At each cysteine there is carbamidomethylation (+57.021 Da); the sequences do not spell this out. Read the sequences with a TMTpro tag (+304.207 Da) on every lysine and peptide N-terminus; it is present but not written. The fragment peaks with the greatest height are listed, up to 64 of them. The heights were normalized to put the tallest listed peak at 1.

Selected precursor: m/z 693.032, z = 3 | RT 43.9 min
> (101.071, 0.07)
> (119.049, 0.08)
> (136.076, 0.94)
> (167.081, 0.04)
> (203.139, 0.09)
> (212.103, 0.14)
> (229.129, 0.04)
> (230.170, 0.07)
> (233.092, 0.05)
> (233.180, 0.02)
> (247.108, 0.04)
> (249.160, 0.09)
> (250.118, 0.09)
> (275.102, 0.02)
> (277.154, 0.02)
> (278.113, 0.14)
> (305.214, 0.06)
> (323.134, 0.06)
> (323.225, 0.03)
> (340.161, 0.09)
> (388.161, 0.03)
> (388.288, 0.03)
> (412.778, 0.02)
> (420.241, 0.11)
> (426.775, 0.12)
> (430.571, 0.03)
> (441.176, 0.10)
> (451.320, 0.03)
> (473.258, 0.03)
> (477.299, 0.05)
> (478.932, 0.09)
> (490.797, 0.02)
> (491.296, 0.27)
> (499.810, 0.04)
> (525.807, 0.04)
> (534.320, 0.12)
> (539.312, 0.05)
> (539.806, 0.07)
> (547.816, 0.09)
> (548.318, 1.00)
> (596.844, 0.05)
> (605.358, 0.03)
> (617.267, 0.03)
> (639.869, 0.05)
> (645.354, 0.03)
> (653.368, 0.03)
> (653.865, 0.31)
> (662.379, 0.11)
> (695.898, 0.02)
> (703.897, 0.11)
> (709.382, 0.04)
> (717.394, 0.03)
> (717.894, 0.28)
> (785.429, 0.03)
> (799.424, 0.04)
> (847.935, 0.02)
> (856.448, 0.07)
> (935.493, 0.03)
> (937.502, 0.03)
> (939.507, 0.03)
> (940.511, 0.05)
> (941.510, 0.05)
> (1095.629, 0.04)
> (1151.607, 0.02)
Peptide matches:
1. DKENPNQYNYIA [99%]
Modified residues: only the fixed ones; Chemical formula: C80[13C]14H143N19[15N]4O29; Calculated mass: 2076.0773 Da; Backbone bonds with an ion: 10 of 11; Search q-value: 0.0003; Source protein: Cullin-4B (CUL4B, Q13620); Location: 902-913; Residues whose order the peaks leave open: I11-A12
Fragment annotation:
y2	203.14
b1	420.24
b2(2+)	426.78
b3(2+)	491.30
b4	1095.63
b4(2+)	548.32
b5(2+)	596.84
b6(2+)	653.87
b7(2+)	717.89
b8(2+)	799.42
b9(2+)	856.45
b4-H2O(2+)	539.31
b4-NH3(2+)	539.81
b6-NH3(2+)	645.35
b7-NH3(2+)	709.38
b9-NH3(2+)	847.94
internal-NP	212.10
internal-YI-CO	249.16
internal-YN-CO	250.12
internal-YI	277.15
internal-YN	278.11
internal-PNQ	340.16
internal-YNY	441.18
internal-PNQYN	617.27
imm(Q)	101.07
imm(Y)	136.08
cleaved tag	305.21

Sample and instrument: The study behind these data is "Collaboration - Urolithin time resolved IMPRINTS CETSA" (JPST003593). Organism of origin: Homo sapiens. Digestion protease: trypsin. Measured on Q Exactive (HCD).